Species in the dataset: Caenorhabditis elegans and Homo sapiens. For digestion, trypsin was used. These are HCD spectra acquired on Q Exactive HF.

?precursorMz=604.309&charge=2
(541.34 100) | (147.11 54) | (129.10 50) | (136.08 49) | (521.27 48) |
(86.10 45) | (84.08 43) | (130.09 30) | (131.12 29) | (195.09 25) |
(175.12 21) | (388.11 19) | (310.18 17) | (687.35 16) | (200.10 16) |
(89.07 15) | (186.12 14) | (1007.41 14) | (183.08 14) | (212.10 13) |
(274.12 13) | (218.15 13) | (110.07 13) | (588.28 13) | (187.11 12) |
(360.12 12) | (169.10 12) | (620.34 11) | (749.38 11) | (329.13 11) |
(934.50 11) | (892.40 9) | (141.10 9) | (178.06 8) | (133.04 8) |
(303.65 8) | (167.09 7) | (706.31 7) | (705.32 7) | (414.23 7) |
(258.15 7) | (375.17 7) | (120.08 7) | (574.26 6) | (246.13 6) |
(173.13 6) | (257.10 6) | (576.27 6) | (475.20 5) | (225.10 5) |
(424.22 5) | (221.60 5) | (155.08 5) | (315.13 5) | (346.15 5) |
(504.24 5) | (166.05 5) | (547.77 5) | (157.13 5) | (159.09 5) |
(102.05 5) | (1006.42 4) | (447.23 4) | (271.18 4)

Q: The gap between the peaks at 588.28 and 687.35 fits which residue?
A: A difference of 99.07 is observed; it matches valine (V), residue mass 99.07.

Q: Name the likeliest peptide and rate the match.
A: LC[+57.0215]K[+57.0215]EVPNYK (prob. 90%)

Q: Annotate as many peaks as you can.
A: 147.11 -> y1; 310.18 -> y2; 424.22 -> y3; 521.27 -> y4; 620.34 -> y5; 749.38 -> y6; 934.50 -> y7; 547.77 -> y8²⁺; 274.12 -> b2; 588.28 -> b4; 687.35 -> b5; 129.10 -> y1-H2O; 130.09 -> y1-NH3; 504.24 -> y4-NH3; 246.13 -> a2; 375.17 -> int PNY; 414.23 -> int K[+57.0215]EV; 475.20 -> int C[+57.0215]K[+57.0215]E; 574.26 -> int C[+57.0215]K[+57.0215]EV; 84.08 -> imm. K-NH3; 86.10 -> imm. L/I; 102.05 -> imm. E; 133.04 -> imm. C(cam); 136.08 -> imm. Y

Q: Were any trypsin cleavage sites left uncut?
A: None present.

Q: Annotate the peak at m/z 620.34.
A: The ion at m/z 620.34 is y5, corresponding to the last 5 residues (VPNYK), charge 1+.

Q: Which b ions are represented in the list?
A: b2, b4 and b5.